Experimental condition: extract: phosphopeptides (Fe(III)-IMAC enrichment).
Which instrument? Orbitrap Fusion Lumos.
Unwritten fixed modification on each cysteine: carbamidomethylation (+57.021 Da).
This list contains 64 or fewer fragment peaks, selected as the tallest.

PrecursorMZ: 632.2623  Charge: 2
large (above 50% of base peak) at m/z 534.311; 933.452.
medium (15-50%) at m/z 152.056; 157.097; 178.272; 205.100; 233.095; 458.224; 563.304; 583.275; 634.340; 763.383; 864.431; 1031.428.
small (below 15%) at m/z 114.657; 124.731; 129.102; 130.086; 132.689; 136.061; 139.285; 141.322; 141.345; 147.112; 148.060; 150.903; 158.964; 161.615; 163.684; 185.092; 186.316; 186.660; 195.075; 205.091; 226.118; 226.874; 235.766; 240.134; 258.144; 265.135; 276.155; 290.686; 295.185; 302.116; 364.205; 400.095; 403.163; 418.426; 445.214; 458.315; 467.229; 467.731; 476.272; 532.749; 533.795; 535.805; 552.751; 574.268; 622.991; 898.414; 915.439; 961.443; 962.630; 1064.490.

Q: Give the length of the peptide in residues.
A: 11 amino acid residues.

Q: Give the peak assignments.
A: 147.11 is y1; 276.16 is y2; 476.27 is y4; 563.30 is y5; 634.34 is y6; 763.38 is y7; 864.43 is y8; 1031.43 is y9; 233.10 is b2; 400.10 is b3; 129.10 is y1-H2O; 130.09 is y1-NH3; 258.14 is y2-H2O; 933.45 is y9-H3PO4; 467.23 is y9-H3PO4(2+); 1064.49 is y10-H3PO4; 532.75 is y10-H3PO4(2+); 302.12 is b3-H3PO4; 403.16 is b4-H3PO4; 205.10 is a2; 583.28 is parent-H3PO4(2+); 467.73 is y9-H3PO4(2+) 13C

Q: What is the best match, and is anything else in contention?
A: TMS(ph)TEASSLEK [secure, 99%]